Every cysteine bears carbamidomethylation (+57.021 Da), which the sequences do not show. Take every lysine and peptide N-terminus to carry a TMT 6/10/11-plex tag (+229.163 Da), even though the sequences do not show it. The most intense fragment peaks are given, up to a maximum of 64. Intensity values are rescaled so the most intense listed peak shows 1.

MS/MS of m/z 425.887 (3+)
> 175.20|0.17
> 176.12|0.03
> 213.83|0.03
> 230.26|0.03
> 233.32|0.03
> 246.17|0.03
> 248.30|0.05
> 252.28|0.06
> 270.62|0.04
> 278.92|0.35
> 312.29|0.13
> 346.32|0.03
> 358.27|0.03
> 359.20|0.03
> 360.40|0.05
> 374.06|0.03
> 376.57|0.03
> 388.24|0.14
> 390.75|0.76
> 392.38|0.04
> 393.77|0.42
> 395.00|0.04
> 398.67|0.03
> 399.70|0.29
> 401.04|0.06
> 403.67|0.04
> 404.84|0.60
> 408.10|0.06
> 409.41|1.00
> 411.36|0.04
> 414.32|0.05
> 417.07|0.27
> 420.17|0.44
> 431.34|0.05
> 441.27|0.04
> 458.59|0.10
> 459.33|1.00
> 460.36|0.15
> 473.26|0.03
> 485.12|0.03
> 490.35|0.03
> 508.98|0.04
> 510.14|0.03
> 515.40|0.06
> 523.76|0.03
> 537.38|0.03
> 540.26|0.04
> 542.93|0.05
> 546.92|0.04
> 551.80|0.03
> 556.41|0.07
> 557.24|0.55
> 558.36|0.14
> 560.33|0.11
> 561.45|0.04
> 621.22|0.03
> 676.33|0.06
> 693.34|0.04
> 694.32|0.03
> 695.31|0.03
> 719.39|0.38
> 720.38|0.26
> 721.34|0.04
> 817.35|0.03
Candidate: ASAPYMNHR (99%)
Mods: only the fixed ones | Calculated monoisotopic mass: 1274.6393 Da | Bonds covered: 6 of 8 | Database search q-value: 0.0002 | Residues whose order the peaks leave open: A1-S2, M6-N7
Marked peaks: b3+ at 459.33; y6++ at 409.41; y4+ at 557.24; prec-H2O+++ at 420.17; b5+ at 719.39; b4++ at 278.92; y1+ at 175.20; b3+ isotope at 460.36; b2+ at 388.24; y4+ isotope at 558.36; y2+ at 312.29; b4+ at 556.41; a3+ at 431.34; b3-H2O+ at 441.27; y6+ at 817.35

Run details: Taxon: Paratrimastix pyriformis. Conditions of this sample: material: cells; tmt channels: differential centrifugation subcellular fractions (LOPIT). Digestion enzyme: trypsin. Acquired on Orbitrap Fusion with CID. The fragment scans are low resolution (about ±0.5 m/z).